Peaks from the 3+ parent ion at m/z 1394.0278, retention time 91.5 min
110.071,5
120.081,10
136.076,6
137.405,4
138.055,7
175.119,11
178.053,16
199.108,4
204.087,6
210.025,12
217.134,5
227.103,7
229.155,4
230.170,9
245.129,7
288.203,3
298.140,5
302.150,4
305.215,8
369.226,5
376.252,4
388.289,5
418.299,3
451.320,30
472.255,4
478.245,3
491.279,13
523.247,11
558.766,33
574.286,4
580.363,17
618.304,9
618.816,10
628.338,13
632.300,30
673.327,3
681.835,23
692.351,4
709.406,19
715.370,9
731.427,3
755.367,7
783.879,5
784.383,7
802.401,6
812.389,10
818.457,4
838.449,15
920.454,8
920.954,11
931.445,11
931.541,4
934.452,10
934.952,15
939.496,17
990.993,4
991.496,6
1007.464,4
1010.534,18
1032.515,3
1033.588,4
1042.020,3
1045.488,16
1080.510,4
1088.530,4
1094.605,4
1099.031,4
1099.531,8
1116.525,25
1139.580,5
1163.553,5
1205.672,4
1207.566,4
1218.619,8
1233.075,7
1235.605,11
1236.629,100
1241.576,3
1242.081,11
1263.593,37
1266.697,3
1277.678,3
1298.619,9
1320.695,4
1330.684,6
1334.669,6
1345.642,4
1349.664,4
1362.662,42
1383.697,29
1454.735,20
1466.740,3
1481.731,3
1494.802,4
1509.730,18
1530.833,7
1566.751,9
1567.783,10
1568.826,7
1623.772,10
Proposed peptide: [TMTpro]-ADHSSENAFVFGGPFLTDESSLLAFPEATEEEK[TMTpro]
Reliability: 0.99
PTMs: a TMTpro tag on the N-terminus and a TMTpro tag on K33
Elemental formula: C175[13C]14H281N39[15N]4O63
Monoisotopic mass: 4179.0457 Da
Matched intensity: 78%
Backbone bonds with an ion: 27 of 32
Species: Mus musculus
Order not shown by the fragments: P14-F15, T17-D18, S20-L23
Fragment ions:
1236.629	y8
1362.662	b10
1263.593	b9
558.766	b8²⁺
451.320	y1
632.300	b9²⁺
1383.697	y9
1116.525	b8
681.835	b10²⁺
1454.735	y10
709.406	y3
1010.534	y6
1509.730	b11
939.496	y5
580.363	y2
1045.488	b7
934.952	b15²⁺+i
838.449	y4
491.279	b2
628.338	b3
523.247	b7²⁺
1235.605	a9
931.445	b6
1242.081	b21-NH3²⁺
812.389	b13²⁺
934.452	b15²⁺
618.816	y8²⁺
120.081	imm(F)
1623.772	b13
1566.751	b12
1298.619	b22-NH3²⁺
715.370	b4
1099.531	b18²⁺+i
1218.619	y8-H2O
305.215	tag ion
755.367	b11²⁺
784.383	b12²⁺+i
245.129	PF internal
227.103	PE internal
991.496	b16²⁺+i
1334.669	a10
802.401	b5
1139.580	y7
217.134	PF-CO internal
110.071	imm(H)
783.879	b12²⁺
298.140	PEA internal
1163.553	b19²⁺
1099.031	b18²⁺
990.993	b16²⁺
199.108	PE-CO internal
1345.642	b10-NH3
1088.530	a8
302.150	GPF internal
376.252	b1
692.351	y9²⁺
574.286	PFLTD internal
1241.576	b21-H2O²⁺
1481.731	a11
1032.515	b17-H2O²⁺
673.327	b10-NH3²⁺

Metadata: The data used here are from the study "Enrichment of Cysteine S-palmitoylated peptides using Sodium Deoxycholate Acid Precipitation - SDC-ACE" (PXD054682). Organisms in this study: Acyrthosiphon pisum and Mus musculus. The study introduces SDC-ACE, an enrichment method for S-palmitoylated peptides based on their co-precipitation with sodium deoxycholate under acidic conditions. It is applied to mouse brain, to six mouse tissues compared by TMTpro labelling, and to brains of diabetic db/db mice versus wild type. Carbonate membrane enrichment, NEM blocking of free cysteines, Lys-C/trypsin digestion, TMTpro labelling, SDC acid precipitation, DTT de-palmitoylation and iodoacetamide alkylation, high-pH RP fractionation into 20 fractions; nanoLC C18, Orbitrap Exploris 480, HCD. Conditions of this sample: material: tissue membrane protein fraction (pooled TMT mix of six tissues); tmt channels: kidney, heart, brain, liver, brown adipose tissue, white adipose tissue (2 replicates each), tissue mixture; extract: SDC-ACE enriched de-palmitoylated peptides; method: TMTpro labelling, high pH RP fractionation, Orbitrap Exploris 480, HCD; fraction: high pH fraction 05. The proteins were cleaved with trypsin. MS/MS fragmentation: HCD.